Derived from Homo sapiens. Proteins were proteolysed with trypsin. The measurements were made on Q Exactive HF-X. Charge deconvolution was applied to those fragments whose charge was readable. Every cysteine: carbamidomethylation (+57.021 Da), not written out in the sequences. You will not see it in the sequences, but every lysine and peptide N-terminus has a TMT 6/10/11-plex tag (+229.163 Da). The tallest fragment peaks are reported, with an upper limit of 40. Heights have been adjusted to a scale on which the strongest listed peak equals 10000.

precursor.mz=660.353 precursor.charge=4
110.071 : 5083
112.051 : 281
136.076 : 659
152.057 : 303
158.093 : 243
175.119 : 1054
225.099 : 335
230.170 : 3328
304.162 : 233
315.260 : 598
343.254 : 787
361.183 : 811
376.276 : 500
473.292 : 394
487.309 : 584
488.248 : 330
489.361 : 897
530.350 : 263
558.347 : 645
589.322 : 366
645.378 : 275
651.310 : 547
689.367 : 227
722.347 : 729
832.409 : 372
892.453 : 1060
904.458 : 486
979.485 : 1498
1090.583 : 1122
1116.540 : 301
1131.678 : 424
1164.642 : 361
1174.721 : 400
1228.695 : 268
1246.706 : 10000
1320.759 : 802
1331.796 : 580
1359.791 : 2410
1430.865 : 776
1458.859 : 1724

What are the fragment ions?
110.071 (Imm-H); 136.076 (Imm-Y); 158.093 (y1-NH3); 175.119 (y1); 225.099 (internal HS); 230.170 (whole tag); 304.162 (y2); 315.260 (a1); 343.254 (b1); 473.292 (internal KD); 487.309 (b3); 488.248 (y4-CH4SO); 530.350 (a4); 558.347 (b4); 645.378 (b5); 651.310 (y5-CH4SO); 689.367 (internal SEKD); 722.347 (y6-CH4SO); 892.453 (y8-CH4SO); 979.485 (y9-CH4SO); 1116.540 (y10-CH4SO); 1131.678 (b7); 1228.695 (b8-H2O); 1246.706 (b8); 1331.796 (a9); 1359.791 (b9); 1430.865 (a10); 1458.859 (b10)

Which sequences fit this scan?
{"ISGASEKDIVHSGLAYTM(+15.99)ER": 0.99}

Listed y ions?
y1 and y2.

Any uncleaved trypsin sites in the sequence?
Uncut after K7; total 1.